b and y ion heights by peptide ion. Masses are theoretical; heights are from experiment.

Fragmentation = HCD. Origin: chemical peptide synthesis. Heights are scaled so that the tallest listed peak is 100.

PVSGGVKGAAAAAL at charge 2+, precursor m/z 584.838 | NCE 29
132.102	30	y1
197.128	59	b2
203.139	59	y2
274.176	7	y3
284.160	12	b3
313.187	1	b7^2+
341.182	2	b4
341.698	1	b8^2+
345.213	2	y4
377.216	2	b9^2+
398.203	5	b5
412.735	8	b10^2+
416.250	1	y5
448.253	41	b11^2+
483.772	100	b12^2+
487.287	1	y6
497.272	25	b6
519.291	38	b13^2+
544.309	1	y7
625.367	6	b7
672.404	3	y8
682.388	2	b8
753.425	6	b9
824.462	10	b10
828.494	2	y10
885.515	5	y11
895.500	19	b11
966.537	33	b12
972.547	36	y12
1037.574	14	b13
1071.616	5	y13

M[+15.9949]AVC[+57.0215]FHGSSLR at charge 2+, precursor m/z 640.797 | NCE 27
175.119	16	y1
219.080	31	b2
318.148	55	b3
328.677	7	y6^2+
375.235	9	y3
402.212	6	y7^2+
462.267	15	y4
478.179	10	b4
482.227	23	y8^2+
519.289	52	y5
531.761	60	y9^2+
567.280	21	y10^2+
625.247	7	b5
656.347	54	y6
762.306	17	b6
803.416	42	y7
963.447	100	y8
1062.515	27	y9
1133.552	10	y10

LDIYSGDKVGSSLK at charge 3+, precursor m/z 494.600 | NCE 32
147.113	21	y1
229.118	44	b2
260.197	5	y2
342.202	4	b3
347.229	3	y3
359.727	3	y7^2+
417.240	2	y8^2+
434.261	3	y4
445.751	11	y9^2+
489.267	60	y10^2+
491.282	22	y5
570.798	100	y11^2+
590.351	17	y6
627.340	49	y12^2+
684.854	60	y13^2+
718.446	7	y7
833.473	4	y8
890.494	18	y9
977.526	42	y10
1140.589	17	y11

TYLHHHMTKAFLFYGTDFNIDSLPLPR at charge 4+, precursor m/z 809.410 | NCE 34
175.119	22	y1
241.658	6	y4^2+
265.118	5	b2
272.172	53	y2
385.256	6	y3
482.309	100	y4
515.261	8	b4
586.327	4	y10^2+
595.393	8	y5
652.320	10	b5
682.425	33	y6
722.875	9	y13^2+
740.880	9	b12^2+
789.379	10	b6
797.452	64	y7
804.407	5	y14^2+
814.414	14	b13^2+
895.945	9	b14^2+
910.536	14	y8
920.420	6	b7
1032.493	19	b17^2+
1163.049	9	b19^2+

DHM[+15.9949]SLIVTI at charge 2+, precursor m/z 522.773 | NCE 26
132.102	31	y1
233.150	100	y2
253.093	4	b2
332.218	7	y3
357.168	7	b6^2+
400.129	6	b3
406.702	10	b7^2+
457.226	20	b8^2+
487.161	6	b4
600.245	39	b5
713.329	90	b6
812.397	82	b7
913.445	17	b8

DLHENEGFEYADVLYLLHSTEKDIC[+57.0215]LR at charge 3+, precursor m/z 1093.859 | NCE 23
175.119	20	y1
366.177	100	b3
495.220	80	b4
561.318	33	y4
609.263	35	b5
629.814	31	y10^2+
686.356	17	y11^2+
738.305	54	b6
795.327	20	b7
816.862	20	b14^2+
930.506	36	y15^2+
954.936	24	b16^2+
1071.438	18	b9
1105.070	22	y18^2+
1121.562	38	y9
1169.591	30	y19^2+
1243.125	23	y20^2+
1258.621	35	y10
1271.636	63	y21^2+
1336.157	31	y22^2+
1457.700	51	y24^2+

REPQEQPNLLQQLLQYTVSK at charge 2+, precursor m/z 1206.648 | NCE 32
147.113	9	y1
234.145	56	y2
286.151	42	b2
333.213	38	y3
434.261	61	y4
511.262	12	b4
597.324	59	y5
603.317	14	b10^2+
640.305	41	b5
667.347	25	b11^2+
725.383	38	y6
731.376	70	b12^2+
768.363	100	b6
774.443	10	y13^2+
787.918	67	b13^2+
838.467	26	y7
844.460	25	b14^2+
908.489	19	b15^2+
951.551	11	y8
979.459	15	b8
990.021	18	b16^2+
1079.609	9	y9
1092.543	37	b9
1205.627	62	b10
1320.752	7	y11
1333.686	37	b11
1461.745	25	b12
1574.828	27	b13
1644.932	10	y14
1687.913	33	b14
1815.971	13	b15

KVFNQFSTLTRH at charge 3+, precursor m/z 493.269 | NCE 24
156.077	34	y1
207.116	6	y3^2+
228.171	9	b2
245.145	2	b4^2+
263.658	15	y4^2+
309.174	20	b5^2+
312.178	9	y2
314.182	32	y5^2+
357.698	33	y6^2+
375.239	8	b3
382.708	13	b6^2+
413.226	75	y3
426.224	23	b7^2+
431.233	17	y7^2+
476.748	2	b8^2+
495.262	6	y8^2+
526.310	69	y4
552.283	14	y9^2+
583.814	2	b10^2+
617.341	83	b5
625.817	66	y10^2+
627.357	85	y5
661.864	32	b11^2+
675.352	46	y11^2+
714.389	100	y6
764.409	22	b6
851.441	9	b7
861.458	14	y7
952.489	12	b8
989.516	2	y8
1065.573	1	b9
1103.559	1	y9